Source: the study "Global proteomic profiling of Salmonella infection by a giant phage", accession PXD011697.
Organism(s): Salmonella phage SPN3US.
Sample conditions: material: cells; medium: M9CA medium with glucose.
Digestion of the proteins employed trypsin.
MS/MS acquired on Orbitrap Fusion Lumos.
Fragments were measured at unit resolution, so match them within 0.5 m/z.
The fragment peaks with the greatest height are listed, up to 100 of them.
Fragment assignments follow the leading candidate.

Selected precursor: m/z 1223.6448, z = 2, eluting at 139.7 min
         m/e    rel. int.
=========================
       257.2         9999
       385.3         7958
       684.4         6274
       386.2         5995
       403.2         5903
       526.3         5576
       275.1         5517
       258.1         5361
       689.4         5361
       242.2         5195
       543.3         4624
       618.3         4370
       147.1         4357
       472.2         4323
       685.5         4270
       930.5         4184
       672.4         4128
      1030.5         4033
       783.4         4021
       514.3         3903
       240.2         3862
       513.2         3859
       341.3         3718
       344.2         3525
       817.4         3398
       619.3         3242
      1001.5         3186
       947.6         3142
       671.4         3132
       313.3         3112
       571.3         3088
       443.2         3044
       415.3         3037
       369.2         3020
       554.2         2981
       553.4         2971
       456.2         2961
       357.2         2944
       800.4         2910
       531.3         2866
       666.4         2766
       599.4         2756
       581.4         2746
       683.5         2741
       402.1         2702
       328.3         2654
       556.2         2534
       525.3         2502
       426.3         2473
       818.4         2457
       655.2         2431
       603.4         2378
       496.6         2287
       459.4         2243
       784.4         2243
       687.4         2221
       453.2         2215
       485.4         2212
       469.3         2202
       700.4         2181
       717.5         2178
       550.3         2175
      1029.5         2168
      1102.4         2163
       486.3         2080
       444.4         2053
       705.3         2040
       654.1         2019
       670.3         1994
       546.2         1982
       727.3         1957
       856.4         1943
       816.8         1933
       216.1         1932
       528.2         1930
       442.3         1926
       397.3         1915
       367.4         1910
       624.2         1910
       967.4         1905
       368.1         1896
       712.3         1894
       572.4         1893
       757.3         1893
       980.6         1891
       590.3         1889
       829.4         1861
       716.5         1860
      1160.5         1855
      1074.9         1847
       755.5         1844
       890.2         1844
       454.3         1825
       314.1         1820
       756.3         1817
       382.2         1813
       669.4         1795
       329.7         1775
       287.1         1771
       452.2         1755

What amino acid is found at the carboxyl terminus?
Glutamine, i.e. Q.

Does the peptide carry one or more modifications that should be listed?
No.

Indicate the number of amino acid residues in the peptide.
23 residues long.

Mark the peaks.
147.1 y1, 275.1 y2, 403.2 y3, 531.3 y4, 618.3 y5, 689.4 y6, 817.4 y7, 930.5 y8, 1001.5 y9, 242.2 b3, 341.3 b4, 456.2 b5, 571.3 b6, 684.4 b7, 783.4 b8, 385.3 y3-18, 513.2 y4-18, 800.4 y7-17, 666.4 b7-18, 1029.5 b10-18, 755.5 a8, 784.4 b8 iso1

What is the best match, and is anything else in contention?
GALVDDIVYTIALTAIQASQQQQ (prob. 0.99)

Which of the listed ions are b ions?
b3, b4, b5, b6, b7 and b8.

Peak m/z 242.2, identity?
The signal at m/z 242.2 corresponds to b3, namely the first 3 residues (GAL), charge 1+.

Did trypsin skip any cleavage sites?
Zero.